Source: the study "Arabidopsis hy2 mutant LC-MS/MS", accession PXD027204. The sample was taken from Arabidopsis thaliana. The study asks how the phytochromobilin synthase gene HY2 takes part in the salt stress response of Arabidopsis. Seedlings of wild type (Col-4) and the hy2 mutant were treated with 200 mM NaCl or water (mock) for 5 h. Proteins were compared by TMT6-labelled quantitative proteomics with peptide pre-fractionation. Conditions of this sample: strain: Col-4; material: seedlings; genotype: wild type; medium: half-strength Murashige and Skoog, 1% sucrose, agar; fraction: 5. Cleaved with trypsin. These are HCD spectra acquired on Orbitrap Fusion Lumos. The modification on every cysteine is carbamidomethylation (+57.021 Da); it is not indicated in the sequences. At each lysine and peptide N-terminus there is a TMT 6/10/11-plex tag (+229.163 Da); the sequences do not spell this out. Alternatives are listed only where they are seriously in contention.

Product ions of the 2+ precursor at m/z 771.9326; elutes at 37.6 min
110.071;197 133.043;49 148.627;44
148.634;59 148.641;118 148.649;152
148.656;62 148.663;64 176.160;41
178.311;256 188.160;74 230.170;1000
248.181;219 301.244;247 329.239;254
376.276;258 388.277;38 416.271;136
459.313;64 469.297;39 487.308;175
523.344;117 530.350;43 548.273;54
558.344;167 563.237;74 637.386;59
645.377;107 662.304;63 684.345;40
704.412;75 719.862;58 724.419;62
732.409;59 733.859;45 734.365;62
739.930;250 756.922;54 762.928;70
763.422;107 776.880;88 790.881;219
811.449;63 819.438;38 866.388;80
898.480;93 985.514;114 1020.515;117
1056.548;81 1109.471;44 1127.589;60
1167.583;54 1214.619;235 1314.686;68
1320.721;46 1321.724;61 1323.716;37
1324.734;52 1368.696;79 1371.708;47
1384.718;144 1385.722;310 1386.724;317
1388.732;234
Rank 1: VSAASSSSNFK
Confidence: 0.99
Elemental formula: C61[13C]8H113N15[15N]2O22
Error: +3.3 ppm
Intensity explained: 50%
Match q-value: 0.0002
Measured neutral mass: 1541.851 Da
Residues whose order the peaks leave open: none
Assigned peaks:
ion	m/z
whole tag	230.170
a1	301.244
b1	329.239
y1	376.276
a2	388.277
b2	416.271
a3	459.313
b3-H2O	469.297
b3	487.308
y2	523.344
a4	530.350
b4	558.344
y3	637.386
b5	645.377
a6	704.412
y4	724.419
b6	732.409
p-H2O++	762.928
p-NH3++	763.422
y5	811.449
b7	819.438
y6	898.480
y7	985.514
b9	1020.515
y8	1056.548
y9	1127.589
b10	1167.583
y10	1214.619